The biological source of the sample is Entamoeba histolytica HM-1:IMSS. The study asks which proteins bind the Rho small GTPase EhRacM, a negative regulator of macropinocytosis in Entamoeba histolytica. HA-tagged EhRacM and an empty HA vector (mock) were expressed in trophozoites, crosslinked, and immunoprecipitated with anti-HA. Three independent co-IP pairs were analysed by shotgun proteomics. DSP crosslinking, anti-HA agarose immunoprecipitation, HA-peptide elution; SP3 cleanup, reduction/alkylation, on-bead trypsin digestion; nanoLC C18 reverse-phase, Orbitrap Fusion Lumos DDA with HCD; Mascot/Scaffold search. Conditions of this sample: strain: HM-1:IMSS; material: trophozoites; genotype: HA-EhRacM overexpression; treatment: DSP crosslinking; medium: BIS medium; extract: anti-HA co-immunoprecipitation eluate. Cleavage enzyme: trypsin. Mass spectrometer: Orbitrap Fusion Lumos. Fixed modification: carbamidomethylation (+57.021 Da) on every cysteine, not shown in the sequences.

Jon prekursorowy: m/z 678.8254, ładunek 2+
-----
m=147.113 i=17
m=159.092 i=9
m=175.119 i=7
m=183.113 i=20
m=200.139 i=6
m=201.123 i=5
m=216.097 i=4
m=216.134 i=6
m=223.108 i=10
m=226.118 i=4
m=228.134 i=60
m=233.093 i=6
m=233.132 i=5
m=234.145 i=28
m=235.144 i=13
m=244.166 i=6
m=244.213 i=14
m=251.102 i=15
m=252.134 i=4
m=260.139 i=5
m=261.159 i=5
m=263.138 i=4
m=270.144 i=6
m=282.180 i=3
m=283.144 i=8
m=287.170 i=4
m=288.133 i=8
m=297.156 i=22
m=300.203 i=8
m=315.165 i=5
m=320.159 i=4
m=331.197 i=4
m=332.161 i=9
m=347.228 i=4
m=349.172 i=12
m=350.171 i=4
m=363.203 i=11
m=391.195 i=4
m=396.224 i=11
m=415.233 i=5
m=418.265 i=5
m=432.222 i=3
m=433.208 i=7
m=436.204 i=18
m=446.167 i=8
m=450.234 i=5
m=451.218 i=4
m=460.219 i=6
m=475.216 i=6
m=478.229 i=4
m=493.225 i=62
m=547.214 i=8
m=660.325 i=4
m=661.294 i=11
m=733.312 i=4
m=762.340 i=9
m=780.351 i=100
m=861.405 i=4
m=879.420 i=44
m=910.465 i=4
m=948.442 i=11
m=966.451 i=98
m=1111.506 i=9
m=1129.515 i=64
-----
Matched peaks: y1 at 147.113 | y2 at 234.145 | y3 at 349.172 | y4 at 436.204 | y5 at 493.225 | y7 at 780.351 | y8 at 879.420 | y9 at 966.451 | y10 at 1129.515 | b3 at 228.134 | b4 at 391.195 | b5 at 478.229 | y2-H2O at 216.134 | y5-H2O at 475.216 | y6-H2O at 661.294 | y7-H2O at 762.340 | y8-H2O at 861.405 | y9-H2O at 948.442 | y10-H2O at 1111.506 | b5-H2O at 460.219 | a3 at 200.139 | a4 at 363.203 | a5 at 450.234 | internal VT-H2O at 183.113 | internal VT at 201.123 | internal YS-CO at 223.108 | internal YS-H2O at 233.093 | internal VY-CO at 235.144 | internal YS at 251.102 | internal TW-CO at 260.139 | internal VY at 263.138 | internal TW at 288.133 | internal GVY at 320.159 | internal VYS-H2O at 332.161 | internal VYS at 350.171 | internal WGSD at 446.167 | internal YSVT at 451.218 | immonium W at 159.092
Best candidate: AGVYSVTWGSDSK, probability 0.99
Chemical formula: C60H89N15O21
Monoisotopic mass: 1355.6357 Da
Matched intensity: 82%
Observed mass: 1355.636 Da
Residues whose order the peaks leave open: A1-V3, T7-W8